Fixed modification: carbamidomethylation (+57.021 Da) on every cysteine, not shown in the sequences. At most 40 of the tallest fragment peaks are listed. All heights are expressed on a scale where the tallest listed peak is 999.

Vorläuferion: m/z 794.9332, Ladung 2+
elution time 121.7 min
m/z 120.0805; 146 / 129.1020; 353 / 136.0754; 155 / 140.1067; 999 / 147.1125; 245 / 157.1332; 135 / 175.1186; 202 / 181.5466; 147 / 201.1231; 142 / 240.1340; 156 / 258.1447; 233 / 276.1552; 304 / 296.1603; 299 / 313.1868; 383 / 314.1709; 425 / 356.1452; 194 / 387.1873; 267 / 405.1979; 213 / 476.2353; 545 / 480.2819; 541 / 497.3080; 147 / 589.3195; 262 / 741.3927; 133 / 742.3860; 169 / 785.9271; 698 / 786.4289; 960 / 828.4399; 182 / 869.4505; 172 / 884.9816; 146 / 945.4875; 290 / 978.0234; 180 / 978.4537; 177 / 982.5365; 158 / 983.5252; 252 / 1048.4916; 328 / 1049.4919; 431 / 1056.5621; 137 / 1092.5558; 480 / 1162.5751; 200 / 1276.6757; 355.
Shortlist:
- QK(+56.03)K(+56.03)FDQLLAEEK 0.90
PTMs: propionylation on K2 and propionylation on K3
Precursor error: +0.6 ppm
Explained intensity: 66%
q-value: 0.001
Measured neutral mass: 1587.852 Da
Peak assignments:
mz,ion
120.0805,imm F
129.1020,y1-H2O
147.1125,y1
258.1447,y2-H2O
276.1552,y2
296.1603,b2-NH3
313.1868,b2
314.1709,LAE internal
387.1873,y3-H2O
405.1979,y3
476.2353,y4
480.2819,b3-NH3
497.3080,b3
589.3195,y5
741.3927,b5-H2O
785.9271,precursor-H2O^2+
786.4289,precursor-H2O^2+ isotope
869.4505,b6-H2O
945.4875,y8
982.5365,b7-H2O
983.5252,b7-NH3
1092.5558,y9
1276.6757,y10

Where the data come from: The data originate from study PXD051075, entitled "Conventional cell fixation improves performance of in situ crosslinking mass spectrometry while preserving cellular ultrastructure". Species listed for the study: Escherichia coli and Homo sapiens. Experimental condition: strain: A549; material: cells; treatment: 4% formaldehyde fixation; dose: 1 mM labeling reagent; time: 30 min labeling; medium: Ham's F-12K with 10% FBS. Protease used: trypsin. Instrument: Orbitrap Eclipse; fragmentation: HCD.